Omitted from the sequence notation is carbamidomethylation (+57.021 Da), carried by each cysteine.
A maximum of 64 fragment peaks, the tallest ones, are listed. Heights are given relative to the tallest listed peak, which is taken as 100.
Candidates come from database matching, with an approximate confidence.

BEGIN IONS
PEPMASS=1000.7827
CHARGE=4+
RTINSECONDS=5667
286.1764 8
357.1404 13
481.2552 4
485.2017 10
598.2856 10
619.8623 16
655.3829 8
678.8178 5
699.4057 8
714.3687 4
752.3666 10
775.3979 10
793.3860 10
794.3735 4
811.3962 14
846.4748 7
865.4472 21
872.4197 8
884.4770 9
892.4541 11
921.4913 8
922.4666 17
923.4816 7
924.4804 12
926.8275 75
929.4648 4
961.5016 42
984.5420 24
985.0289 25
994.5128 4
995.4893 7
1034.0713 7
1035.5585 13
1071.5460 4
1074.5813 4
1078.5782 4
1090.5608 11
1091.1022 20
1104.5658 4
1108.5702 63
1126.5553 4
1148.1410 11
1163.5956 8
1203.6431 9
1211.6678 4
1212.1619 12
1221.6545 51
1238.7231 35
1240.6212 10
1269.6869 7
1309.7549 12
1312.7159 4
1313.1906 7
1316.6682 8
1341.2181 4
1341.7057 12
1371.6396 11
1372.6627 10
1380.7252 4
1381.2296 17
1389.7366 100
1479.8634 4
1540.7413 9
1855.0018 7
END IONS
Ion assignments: y27^2+ = 1389.74, y27^3+ = 926.83, b10 = 1108.57, b11 = 1221.65, b9 = 961.50, y12 = 1238.72, y19^2+ = 984.54, y21^2+ = 1091.10, y27-NH3^2+ = 1381.23, y12^2+ = 619.86, int PGSD = 357.14, y23^2+ iso1 = 1212.16, y13 = 1309.75, b10-H2O = 1090.56, int PGSDQL = 598.29, int PGSDQ = 485.20, b11-H2O = 1203.64, y17^2+ = 884.48, y13^2+ = 655.38, b7 = 699.41, y20^2+ = 1034.07, b8 = 846.47, y18 = 1855.00, y27-H2O^2+ = 1380.73, y15 = 1479.86, y23^2+ = 1211.67, y26^2+ = 1341.22, b9^2+ = 481.26
Shortlist:
1. SVGIKDVFDFIPGSDQLNVISCQGLAPSQGRPGLSLVK as its M+1 isotope (85%)
Formula: C177H288N48O55S | Calculated monoisotopic mass: 3998.0935 Da | Share of listed intensity explained: 65% | Source protein: Collagen alpha-1(VI) chain (COL6A1, P12109) | Species: Homo sapiens | Order not fixed by the main ion series: S1-V7, G13-D15, Q16-L17, C22-Q23, G24-L25, P27-K38

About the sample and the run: The sample is from Homo sapiens. The sample: material: lung tissue; clinical group: lung adenocarcinoma tumor; method: nanoLC-MS/MS, Q Exactive Plus, data-dependent, label-free. Frag. method: HCD.